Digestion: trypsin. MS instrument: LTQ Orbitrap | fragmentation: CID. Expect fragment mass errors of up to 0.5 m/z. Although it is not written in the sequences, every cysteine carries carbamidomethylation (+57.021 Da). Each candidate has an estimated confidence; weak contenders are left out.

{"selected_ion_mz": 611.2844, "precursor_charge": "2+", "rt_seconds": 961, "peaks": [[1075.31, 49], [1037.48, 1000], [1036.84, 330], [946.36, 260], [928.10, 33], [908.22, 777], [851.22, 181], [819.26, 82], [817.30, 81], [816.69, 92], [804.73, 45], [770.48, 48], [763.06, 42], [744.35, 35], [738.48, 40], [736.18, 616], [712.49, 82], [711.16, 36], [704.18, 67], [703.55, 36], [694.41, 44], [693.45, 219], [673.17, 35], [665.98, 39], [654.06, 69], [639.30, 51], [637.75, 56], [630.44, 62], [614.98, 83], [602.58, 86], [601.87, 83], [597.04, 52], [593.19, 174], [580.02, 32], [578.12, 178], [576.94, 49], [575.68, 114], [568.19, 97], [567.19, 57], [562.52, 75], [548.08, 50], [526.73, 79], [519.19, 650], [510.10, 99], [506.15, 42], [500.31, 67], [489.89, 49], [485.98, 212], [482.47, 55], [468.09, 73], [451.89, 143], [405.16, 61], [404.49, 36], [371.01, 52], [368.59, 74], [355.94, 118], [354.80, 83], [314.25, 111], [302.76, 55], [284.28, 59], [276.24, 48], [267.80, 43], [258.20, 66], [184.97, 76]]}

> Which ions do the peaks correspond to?
184.97 → b2
258.20 → y2-H2O
276.24 → y2
314.25 → b3
368.59 → y6²⁺
371.01 → b4
405.16 → y3
468.09 → b5-H2O
485.98 → b5
519.19 → y9²⁺
568.19 → y4
575.68 → y10²⁺
639.30 → y5
654.06 → b7
736.18 → y6
817.30 → b8
851.22 → y7
908.22 → y8
946.36 → b9
1037.48 → y9
1075.31 → b10

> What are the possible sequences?
ALEGDPAYEEK
Confidence in the match: 0.99
Alternative assignments: none close